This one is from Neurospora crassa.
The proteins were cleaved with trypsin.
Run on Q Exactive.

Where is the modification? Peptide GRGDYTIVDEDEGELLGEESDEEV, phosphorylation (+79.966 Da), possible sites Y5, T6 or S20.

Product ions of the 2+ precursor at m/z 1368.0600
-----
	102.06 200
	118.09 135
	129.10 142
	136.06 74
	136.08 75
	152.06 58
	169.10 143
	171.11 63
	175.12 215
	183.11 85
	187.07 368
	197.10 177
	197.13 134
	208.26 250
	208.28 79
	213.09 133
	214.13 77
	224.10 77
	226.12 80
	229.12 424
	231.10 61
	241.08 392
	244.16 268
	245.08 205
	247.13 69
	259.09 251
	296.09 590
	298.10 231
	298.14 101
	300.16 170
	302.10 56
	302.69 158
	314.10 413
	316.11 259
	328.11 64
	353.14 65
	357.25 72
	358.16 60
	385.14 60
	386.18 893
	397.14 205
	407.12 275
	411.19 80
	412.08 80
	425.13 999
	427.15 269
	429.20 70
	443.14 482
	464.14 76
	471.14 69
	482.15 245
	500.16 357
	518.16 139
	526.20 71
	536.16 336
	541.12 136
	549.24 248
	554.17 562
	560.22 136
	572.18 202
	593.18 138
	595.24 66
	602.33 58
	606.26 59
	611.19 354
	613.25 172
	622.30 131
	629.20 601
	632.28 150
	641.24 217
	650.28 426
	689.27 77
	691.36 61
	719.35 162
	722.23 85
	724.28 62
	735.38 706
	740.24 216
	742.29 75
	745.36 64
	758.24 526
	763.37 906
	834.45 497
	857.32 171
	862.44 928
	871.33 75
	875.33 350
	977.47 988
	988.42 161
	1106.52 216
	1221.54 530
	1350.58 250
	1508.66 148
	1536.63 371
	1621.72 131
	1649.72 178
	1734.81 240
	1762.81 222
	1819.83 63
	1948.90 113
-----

The modification resides on S20; written in full, GRGDYTIVDEDEGELLGEES[Phospho]DEEV. Checked against b7 at 763.37, b8 at 862.44 and b9 at 977.47: S20 fits, no fit for T6. The signal assigned to b7 at 763.37, b8 at 862.44 and b9 at 977.47 is compatible with S20 and not with Y5.

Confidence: firm, 99%
Marked peaks:
102.06 → immonium E
118.09 → y1
136.08 → immonium Y
197.10 → b2-NH3
214.13 → b2
229.12 → y2-H2O
247.13 → y2
298.10 → internal-EGE-H2O
300.16 → internal-GEL
302.10 → internal-DEG
316.11 → internal-EGE
358.16 → y3-H2O
386.18 → b4
412.08 → internal-ES[Phospho]D
429.20 → internal-EGEL
549.24 → b5
560.22 → y5-H3PO4
632.28 → b6-H2O
650.28 → b6
689.27 → y6-H3PO4
735.38 → a7
745.36 → b7-H2O
763.37 → b7
834.45 → a8
862.44 → b8
875.33 → y8-H3PO4
977.47 → b9
988.42 → y9-H3PO4
1106.52 → b10
1221.54 → b11
1350.58 → b12
1536.63 → b14
1649.72 → b15
1734.81 → a16
1762.81 → b16
1819.83 → b17
1948.90 → b18